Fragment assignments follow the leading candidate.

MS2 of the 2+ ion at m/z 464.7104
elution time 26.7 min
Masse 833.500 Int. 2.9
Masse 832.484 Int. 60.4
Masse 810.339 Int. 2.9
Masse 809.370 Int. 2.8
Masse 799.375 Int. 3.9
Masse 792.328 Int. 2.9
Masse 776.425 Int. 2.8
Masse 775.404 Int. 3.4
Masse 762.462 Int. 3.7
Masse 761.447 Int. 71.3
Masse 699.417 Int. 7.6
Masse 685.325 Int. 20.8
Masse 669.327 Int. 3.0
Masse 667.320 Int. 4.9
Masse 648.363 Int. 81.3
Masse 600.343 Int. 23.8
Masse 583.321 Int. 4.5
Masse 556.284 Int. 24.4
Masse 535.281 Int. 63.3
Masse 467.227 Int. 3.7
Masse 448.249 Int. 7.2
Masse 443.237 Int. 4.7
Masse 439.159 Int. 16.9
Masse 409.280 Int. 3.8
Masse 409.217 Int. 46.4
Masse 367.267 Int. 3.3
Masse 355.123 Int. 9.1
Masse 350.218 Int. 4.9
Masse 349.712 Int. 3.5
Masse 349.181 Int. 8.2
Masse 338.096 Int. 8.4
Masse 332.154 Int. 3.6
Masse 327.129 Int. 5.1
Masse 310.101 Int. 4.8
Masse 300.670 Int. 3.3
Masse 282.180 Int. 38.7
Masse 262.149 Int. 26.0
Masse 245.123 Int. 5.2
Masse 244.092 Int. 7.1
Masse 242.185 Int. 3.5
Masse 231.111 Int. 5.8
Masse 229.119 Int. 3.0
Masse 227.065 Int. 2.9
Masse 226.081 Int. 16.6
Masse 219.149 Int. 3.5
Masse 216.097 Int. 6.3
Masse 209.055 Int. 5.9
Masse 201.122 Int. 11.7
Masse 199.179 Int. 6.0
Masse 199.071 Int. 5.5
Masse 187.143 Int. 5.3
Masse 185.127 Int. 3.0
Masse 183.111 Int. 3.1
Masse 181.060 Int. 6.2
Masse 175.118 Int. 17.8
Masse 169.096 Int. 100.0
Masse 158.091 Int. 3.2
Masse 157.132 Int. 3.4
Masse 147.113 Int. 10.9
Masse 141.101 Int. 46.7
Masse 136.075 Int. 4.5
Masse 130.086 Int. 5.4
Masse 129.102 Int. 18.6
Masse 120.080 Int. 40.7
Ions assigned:
175.118 → y1
262.149 → y2
409.217 → y3
556.284 → y4
685.325 → y5
799.375 → y6
244.092 → b2
158.091 → y1-NH3
245.123 → y2-NH3
667.320 → y5-H2O
226.081 → b2-H2O
227.065 → b2-NH3
355.123 → b3-H2O
216.097 → a2
120.080 → Imm-F
Best match: ENEFFSR - firm
Monoisotopic mass: 927.4086 Da; Intensity explained: 25%; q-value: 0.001; Taxon: Caenorhabditis elegans; Observed mass: 927.406 Da; Residues whose order the peaks leave open: none

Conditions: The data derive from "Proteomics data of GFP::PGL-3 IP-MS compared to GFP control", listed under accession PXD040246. Sample origin: Caenorhabditis elegans. Experimental condition: material: embryos; treatment: heat stress (26 °C); extract: GFP-Trap immunoprecipitation. Protease for the digest: trypsin. MS2 spectra: HCD, acquired on Orbitrap Exploris 480.